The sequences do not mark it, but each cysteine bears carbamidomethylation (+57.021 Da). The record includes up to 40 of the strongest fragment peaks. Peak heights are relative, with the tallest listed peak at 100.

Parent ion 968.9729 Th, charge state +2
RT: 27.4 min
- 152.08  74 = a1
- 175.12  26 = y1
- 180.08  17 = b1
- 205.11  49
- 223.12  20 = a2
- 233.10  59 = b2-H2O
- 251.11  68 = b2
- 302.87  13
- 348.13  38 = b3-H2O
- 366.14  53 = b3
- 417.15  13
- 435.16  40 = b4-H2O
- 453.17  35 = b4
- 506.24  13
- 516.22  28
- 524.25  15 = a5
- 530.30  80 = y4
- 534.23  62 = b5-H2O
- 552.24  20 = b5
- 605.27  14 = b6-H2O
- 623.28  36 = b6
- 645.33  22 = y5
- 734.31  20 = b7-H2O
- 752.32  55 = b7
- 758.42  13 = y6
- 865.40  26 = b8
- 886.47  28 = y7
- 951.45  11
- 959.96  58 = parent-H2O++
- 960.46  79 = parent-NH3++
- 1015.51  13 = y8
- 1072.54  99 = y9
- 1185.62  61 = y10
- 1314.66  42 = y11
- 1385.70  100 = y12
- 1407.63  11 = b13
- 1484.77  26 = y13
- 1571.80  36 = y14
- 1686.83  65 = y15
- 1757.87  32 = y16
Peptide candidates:
#1 [Acetyl]-HADSVAELGEQIDNLQR	highly likely, 90%
Formula: C80H129N25O31
Precursor error: +1.3 ppm
Intensity explained: 92%
Cleavages seen: 14 of 16
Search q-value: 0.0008
Measured neutral mass: 1935.931 Da

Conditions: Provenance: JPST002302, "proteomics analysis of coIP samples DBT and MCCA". Source species: Mus musculus. Experimental condition: genotype: wild type; treatment: anti-MCCA antibody pull-down. Cleaved with trypsin. MS instrument: Q Exactive | fragmentation: HCD.